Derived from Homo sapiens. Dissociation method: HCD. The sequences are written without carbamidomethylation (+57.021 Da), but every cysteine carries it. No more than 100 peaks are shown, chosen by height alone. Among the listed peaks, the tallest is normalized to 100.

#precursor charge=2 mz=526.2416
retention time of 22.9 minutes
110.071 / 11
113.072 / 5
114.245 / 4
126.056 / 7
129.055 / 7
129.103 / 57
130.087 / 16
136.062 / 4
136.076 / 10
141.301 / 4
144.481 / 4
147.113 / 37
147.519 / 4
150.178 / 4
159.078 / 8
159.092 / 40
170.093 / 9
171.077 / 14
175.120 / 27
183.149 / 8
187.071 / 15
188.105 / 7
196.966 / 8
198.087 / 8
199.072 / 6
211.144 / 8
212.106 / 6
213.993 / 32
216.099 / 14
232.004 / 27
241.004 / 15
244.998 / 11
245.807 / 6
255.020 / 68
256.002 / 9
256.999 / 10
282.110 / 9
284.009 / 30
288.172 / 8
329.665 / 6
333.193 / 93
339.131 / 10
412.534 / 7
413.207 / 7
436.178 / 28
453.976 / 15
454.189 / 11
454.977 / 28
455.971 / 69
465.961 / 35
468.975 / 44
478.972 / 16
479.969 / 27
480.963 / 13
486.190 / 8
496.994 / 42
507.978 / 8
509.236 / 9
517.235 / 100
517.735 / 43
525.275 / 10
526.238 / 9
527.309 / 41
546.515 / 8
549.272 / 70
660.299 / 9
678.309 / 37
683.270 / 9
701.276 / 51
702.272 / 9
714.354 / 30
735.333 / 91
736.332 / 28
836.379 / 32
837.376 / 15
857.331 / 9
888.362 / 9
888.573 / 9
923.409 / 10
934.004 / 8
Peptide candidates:
  QSTGESEWK, 99%
Molecular formula: C44H66N12O18 | Mass error: +6.5 ppm | Precursor neutral mass: 1050.469 Da | Residues the ladder does not order: S6-E7
Peak identities: y1-H2O (129.103), y1-NH3 (130.087), y1 (147.113), int(TG) (159.078), immonium W (159.092), int(GE) (187.071), a2 (188.105), b2-H2O (198.087), b2-NH3 (199.072), b2 (216.099), y2 (333.193), b5-NH3 (486.190), precursor-H2O++ (517.235), precursor-H2O++ 13C (517.735), precursor++ (526.238), y4 (549.272), y5-H2O (660.299), y5 (678.309), b7-H2O (701.276), y6 (735.333), y6 13C (736.332), y7 (836.379), y7 13C (837.376), y8 (923.409)